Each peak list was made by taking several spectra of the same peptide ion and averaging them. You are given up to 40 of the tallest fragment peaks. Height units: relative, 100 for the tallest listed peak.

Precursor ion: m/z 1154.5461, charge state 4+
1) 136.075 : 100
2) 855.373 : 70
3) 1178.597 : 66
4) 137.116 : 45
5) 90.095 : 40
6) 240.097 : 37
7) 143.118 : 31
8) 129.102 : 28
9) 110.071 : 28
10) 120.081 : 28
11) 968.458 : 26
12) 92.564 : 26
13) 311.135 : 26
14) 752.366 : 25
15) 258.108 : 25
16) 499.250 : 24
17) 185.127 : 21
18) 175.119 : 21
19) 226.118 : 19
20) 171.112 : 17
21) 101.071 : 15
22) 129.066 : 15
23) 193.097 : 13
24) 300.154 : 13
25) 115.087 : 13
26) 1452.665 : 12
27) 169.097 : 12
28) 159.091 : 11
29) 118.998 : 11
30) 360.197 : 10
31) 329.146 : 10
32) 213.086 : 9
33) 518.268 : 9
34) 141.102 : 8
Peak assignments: 855.373 y9; 1178.597 y12; 120.081 immonium F; 968.458 y10; 311.135 EQA-H2O internal; 752.366 y8; 175.119 y1; 101.071 immonium Q; 300.154 AVE internal; 115.087 a2; 1452.665 y14; 360.197 y4; 329.146 EQA internal; 518.268 y6
Proposed peptide: AAFEFAFM(+15.99)GGSM(+15.99)GSVVGARFVRAVEQALEDNC(+57.02)PLICFSASGGAR
Confidence: low, 60%
Runners-up: anything else [low, 40%]

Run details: Sample: Escherichia coli. The data were collected using HCD fragmentation.